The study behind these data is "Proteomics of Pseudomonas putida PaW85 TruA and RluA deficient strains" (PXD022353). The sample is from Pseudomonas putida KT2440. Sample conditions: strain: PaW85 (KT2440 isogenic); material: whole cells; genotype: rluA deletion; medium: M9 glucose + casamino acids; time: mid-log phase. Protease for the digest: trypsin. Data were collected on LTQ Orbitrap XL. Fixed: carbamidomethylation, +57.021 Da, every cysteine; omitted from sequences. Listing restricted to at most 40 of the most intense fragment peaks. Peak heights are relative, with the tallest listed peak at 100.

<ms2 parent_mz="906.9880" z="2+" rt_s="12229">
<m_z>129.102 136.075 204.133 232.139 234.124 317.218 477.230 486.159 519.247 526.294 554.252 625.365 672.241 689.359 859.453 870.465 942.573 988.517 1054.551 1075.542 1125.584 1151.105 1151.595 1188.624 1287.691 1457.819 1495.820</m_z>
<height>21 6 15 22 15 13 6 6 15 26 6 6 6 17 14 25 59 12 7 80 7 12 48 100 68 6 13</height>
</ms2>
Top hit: AVGGAGLVISEAVAVTADGR (highly likely)
Modifications: none
Elemental formula: C77H133N23O27
Calculated mass: 1811.9741 Da
Mass error: -7.0 ppm
Cleavages seen: 9 of 19
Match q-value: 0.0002
Taxon: Pseudomonas putida
Precursor neutral mass: 1811.961 Da
Stretches of unproven order: A1-A5, G6-L7, A12-V13, A14-V15, T16-D18, G19-R20
Fragment annotation: y2+ at 232.139 | y5+ at 519.247 | b7+ at 526.294 | b8+ at 625.365 | y7+ at 689.359 | y9+ at 859.453 | y10+ at 988.517 | y11+ at 1075.542 | y12+ at 1188.624 | y13+ at 1287.691 | y15+ at 1457.819
Probable second peptide in the scan: RILFLEGIPNVQDLGK/2 at m/z 906.52, with y2+ at 204.133 | y3+ at 317.218 | y8+ at 870.465 | b8+ at 942.573 | b13+ at 1495.820